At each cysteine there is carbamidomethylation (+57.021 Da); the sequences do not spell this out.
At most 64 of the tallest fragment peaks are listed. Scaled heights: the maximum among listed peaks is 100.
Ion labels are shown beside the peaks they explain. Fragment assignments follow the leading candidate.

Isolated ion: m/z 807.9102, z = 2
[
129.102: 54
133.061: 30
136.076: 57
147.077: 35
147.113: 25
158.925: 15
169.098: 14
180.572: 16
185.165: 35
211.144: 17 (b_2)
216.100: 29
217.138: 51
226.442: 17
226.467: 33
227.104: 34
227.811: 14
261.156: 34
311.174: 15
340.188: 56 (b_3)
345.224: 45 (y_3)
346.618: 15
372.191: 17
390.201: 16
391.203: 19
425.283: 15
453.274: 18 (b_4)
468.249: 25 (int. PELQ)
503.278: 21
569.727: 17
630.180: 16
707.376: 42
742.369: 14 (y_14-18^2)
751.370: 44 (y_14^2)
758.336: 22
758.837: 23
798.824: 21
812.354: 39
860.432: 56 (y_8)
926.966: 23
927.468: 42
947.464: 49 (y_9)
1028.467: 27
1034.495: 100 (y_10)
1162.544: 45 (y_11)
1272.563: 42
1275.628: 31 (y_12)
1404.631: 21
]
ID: LPELQSSPTAMDGLR
How sure: 99%
Also possible: -
Modifications: none
Calculated monoisotopic mass: 1613.8083 Da
Precursor mass error: -1.5 ppm
Matched intensity: 35%
Cleavages seen: 8 of 14
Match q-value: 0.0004
Precursor neutral mass: 1613.806 Da
Residues whose order the peaks leave open: P8-D12, G13-R15

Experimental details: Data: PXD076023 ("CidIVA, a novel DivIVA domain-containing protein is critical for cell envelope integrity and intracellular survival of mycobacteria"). The sample: organism: Mycobacterium smegmatis; material: cell lysate immunoprecipitate; treatment: anti-FLAG pull-down; time: 12 h growth. For digestion, trypsin was used. Measured on orbitrap (HCD).